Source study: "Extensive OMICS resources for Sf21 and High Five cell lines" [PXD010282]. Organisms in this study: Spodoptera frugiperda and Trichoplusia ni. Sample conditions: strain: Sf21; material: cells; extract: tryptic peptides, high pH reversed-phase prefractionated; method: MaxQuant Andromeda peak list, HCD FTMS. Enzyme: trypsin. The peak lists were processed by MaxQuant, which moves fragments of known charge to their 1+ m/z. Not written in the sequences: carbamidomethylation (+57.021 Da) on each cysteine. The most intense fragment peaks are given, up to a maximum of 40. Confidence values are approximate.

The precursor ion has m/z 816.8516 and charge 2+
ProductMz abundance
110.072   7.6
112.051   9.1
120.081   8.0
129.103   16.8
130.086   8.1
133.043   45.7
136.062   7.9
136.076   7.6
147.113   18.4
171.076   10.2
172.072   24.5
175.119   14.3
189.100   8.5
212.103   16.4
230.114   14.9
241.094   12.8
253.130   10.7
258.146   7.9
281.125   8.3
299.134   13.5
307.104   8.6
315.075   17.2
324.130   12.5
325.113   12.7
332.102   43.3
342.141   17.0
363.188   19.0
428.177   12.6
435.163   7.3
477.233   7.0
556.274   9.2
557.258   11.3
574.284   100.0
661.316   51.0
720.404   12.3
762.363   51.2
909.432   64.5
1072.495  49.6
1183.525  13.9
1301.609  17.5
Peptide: NGCTQYFTSPNSEK - 99%
Mods: only the fixed ones; Elemental formula: C68H101N19O26S; Share of listed intensity explained: 81%; Bond coverage: 10 of 13; Neutral mass: 1631.689 Da
Fragment annotation: 574.28 y5, 909.43 y8, 762.36 y7, 661.32 y6, 1072.50 y9, 133.04 immonium C(cam), 332.10 b3, 172.07 b2, 363.19 y3, 147.11 y1, 1301.61 y11, 315.08 b3-NH3, 129.10 y1-H2O, 212.10 internal PN, 230.11 internal TQ, 1183.53 y10-NH3, 299.13 internal SPN, 428.18 internal PNSE, 557.26 y5-NH3, 556.27 y5-H2O, 281.13 internal SPN-H2O, 130.09 y1-NH3, 120.08 immonium F, 258.15 y2-H2O, 136.08 immonium Y, 477.23 y4